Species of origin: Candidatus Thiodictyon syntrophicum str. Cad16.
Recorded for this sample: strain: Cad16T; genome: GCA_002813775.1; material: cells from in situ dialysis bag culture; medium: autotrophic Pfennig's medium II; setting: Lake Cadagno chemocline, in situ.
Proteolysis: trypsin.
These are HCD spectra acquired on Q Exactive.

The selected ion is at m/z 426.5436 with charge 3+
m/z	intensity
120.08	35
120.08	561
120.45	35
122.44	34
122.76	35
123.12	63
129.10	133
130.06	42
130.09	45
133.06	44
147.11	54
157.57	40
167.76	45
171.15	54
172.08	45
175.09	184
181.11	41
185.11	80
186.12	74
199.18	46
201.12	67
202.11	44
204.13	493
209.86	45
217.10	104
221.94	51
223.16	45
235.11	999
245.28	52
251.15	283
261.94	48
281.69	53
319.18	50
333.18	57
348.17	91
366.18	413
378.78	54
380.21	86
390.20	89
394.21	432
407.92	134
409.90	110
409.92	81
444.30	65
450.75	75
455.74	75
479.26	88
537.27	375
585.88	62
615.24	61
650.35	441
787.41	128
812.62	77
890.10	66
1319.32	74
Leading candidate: DFDLHLFGEGK (almost certain, 99%)
Mods: none
Molecular formula: C59H84N14O18
Monoisotopic mass: 1276.6088 Da
Intensity explained: 67%
Cleavages seen: 8 of 10
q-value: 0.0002
Measured neutral mass: 1276.609 Da
Order not fixed by the main ion series: D1-D3
Peak annotations: 120.08 is imm F | 129.10 is y1-H2O+ | 130.09 is y1-NH3+ | 147.11 is y1+ | 186.12 is y2-H2O+ | 204.13 is y2+ | 223.16 is internal LH-CO | 235.11 is a2+ | 251.15 is internal LH | 333.18 is y3+ | 366.18 is internal DLH | 390.20 is y4+ | 394.21 is y7++ | 450.75 is y8++ | 479.26 is internal DLHL | 537.27 is y5+ | 650.35 is y6+ | 787.41 is y7+